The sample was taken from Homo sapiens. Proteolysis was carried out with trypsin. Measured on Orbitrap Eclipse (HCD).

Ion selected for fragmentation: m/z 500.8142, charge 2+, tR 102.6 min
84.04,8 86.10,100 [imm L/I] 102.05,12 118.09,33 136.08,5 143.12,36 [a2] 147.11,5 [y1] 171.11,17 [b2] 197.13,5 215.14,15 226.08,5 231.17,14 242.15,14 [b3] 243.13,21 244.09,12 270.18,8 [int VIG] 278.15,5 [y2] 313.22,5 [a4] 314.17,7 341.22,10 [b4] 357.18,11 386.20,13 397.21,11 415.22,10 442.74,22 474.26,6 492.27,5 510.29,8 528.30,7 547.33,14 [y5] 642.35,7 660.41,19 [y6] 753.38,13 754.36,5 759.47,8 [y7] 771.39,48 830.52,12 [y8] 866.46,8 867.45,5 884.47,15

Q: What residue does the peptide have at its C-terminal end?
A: Lysine (K).

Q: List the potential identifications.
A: GLAVIGVLMK (confidence 0.99)

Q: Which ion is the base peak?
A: Assignment for m/z 86.10: imm L/I, i.e. the immonium ion of leucine or isoleucine.

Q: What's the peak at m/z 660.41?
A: At m/z 660.41 the ion is y6, which denotes the last 6 residues (IGVLMK), charge 1+.

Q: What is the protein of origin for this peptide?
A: Carbonic anhydrase 1 (CA1, P00915), residues 141 to 150.